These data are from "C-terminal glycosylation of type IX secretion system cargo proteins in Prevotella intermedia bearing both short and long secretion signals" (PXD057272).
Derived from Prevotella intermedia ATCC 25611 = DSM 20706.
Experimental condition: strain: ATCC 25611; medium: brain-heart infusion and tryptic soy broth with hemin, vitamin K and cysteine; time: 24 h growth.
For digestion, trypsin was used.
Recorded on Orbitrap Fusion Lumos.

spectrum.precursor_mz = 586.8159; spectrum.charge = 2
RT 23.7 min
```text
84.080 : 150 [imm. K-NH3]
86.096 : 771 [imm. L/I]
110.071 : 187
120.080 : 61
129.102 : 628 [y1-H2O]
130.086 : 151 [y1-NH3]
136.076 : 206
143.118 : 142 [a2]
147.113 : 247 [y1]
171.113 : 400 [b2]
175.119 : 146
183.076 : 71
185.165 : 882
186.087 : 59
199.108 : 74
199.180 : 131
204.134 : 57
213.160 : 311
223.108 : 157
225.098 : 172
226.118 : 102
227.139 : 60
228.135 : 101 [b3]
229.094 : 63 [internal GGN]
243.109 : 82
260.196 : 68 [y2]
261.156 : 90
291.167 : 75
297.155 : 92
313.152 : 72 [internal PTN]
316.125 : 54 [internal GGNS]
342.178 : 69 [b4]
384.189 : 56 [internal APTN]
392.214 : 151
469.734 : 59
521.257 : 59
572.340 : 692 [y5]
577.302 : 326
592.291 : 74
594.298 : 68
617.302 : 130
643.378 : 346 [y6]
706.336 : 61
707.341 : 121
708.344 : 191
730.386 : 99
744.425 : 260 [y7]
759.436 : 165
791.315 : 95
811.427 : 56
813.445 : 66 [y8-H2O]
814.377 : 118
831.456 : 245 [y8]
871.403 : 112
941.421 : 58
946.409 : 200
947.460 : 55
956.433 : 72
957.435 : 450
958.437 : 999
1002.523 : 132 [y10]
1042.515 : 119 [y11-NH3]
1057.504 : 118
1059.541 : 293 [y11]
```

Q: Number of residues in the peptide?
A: Residue count: 12.

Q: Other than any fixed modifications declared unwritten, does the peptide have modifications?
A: No modifications to list.

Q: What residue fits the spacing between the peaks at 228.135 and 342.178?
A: The residue mass of asparagine (N) is 114.043, which matches the gap of 114.043.

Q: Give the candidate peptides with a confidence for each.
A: IGGNSTAPTNLK - almost certain, 99%

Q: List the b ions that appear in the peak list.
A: b2, b3 and b4.